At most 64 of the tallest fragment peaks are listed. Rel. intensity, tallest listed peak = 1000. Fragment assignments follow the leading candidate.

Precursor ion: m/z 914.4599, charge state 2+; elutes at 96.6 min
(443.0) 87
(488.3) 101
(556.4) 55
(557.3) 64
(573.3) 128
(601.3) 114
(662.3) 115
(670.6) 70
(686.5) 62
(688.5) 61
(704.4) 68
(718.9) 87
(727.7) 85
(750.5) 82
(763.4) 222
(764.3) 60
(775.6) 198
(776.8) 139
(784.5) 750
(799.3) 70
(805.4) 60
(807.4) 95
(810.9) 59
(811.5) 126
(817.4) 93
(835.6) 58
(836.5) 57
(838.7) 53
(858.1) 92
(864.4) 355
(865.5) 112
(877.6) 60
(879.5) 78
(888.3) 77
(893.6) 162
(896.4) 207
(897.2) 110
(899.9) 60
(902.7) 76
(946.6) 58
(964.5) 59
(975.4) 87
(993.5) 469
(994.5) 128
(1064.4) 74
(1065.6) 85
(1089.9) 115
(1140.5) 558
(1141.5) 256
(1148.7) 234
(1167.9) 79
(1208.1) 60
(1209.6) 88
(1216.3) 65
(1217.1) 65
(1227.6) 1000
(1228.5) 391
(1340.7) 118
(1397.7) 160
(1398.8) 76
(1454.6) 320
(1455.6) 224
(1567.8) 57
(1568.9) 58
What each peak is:
- 1227.6: y10
- 784.5: y14++
- 1140.5: y9
- 993.5: y8
- 1228.5: y10 13C
- 864.4: y7
- 1454.6: y13
- 1141.5: y9 13C
- 1455.6: y13 13C
- 763.4: y6
- 775.6: y14-H2O++
- 1397.7: y12
- 994.5: y8 13C
- 1340.7: y11
- 662.3: y5
- 601.3: b6
- 865.5: y7 13C
- 488.3: b5
- 817.4: b8-H2O
- 858.1: y15++
- 1209.6: y10-H2O
- 718.9: y13-H2O++
- 975.4: y8-H2O
- 1065.6: b10
- 1398.8: y12 13C
- 688.5: b7
- 764.3: y6 13C
- 964.5: b9
- 1568.9: y14 13C
- 946.6: b9-H2O
- 835.6: b8
- 1567.8: y14
First choice: LFIGGLSFETTDD[+57.0215]SLR
Probability correct: 35%
Not ruled out: LFIGGLSFETTD[+57.0215]DSLR (prob. 35%); something unlisted (prob. 30%)
Positional isomers that this scan does not fully resolve.

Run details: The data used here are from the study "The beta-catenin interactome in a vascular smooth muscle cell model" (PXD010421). Species sampled: Rattus norvegicus. Recorded for this sample: strain: A10 (ATCC CRL-1476); material: aortic vascular smooth muscle cells; medium: high glucose DMEM with 10% fetal bovine serum; treatment: rabbit serum control pull-down; extract: immunoprecipitate eluate. The sample was digested using trypsin. These are CID spectra acquired on LTQ Orbitrap Elite. Fragment m/z values are accurate only to about 0.5.